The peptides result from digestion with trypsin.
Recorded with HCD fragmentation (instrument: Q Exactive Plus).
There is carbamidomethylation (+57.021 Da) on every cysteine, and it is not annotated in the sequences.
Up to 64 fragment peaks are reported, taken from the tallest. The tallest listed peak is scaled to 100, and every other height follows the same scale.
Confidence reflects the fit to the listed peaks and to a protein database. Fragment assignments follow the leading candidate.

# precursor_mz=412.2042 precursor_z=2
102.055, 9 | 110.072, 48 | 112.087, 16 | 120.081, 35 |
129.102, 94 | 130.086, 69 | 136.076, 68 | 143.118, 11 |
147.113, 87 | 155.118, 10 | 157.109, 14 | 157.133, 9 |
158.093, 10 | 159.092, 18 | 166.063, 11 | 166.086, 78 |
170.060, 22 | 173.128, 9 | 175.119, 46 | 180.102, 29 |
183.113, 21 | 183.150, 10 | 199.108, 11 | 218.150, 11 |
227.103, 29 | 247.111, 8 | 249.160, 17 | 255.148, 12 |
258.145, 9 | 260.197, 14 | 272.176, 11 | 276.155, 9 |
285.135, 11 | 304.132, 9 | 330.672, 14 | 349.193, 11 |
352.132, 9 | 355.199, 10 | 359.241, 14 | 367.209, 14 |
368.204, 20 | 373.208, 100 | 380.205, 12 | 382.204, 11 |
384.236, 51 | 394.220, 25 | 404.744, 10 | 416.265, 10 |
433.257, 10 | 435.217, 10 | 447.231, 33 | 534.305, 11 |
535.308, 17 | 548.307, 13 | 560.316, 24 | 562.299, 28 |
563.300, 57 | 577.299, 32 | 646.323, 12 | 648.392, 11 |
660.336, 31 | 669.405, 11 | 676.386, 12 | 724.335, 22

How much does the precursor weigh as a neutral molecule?
By the relation M = (m/z − 1.00728) × 2, M is 822.394 Da.

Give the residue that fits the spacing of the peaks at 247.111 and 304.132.
Peak-to-peak difference 57.021; matches glycine (G), residue mass 57.021.

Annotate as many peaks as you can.
ion	m/z
y1	147.113
y2	276.155
y3	373.208
y5	577.299
y6	724.335
b2	247.111
b3	304.132
y1-H2O	129.102
y1-NH3	130.086
y2-H2O	258.145
y3-H2O	355.199
y6-CH4SO	660.336
b2-CH4SO	183.113
p-CH4SO 2+	380.205
M[Oxidation]GF internal	352.132
imm(E)	102.055
imm(F)	120.081

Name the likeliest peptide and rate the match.
VM[Oxidation]GFPEK (99%)

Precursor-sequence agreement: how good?
Since the calculated m/z is 412.2046, the error works out to -0.9 ppm.

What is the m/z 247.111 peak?
The peak at m/z 247.111 is assigned to b2, which represents the first 2 residues (VM), charge 1+.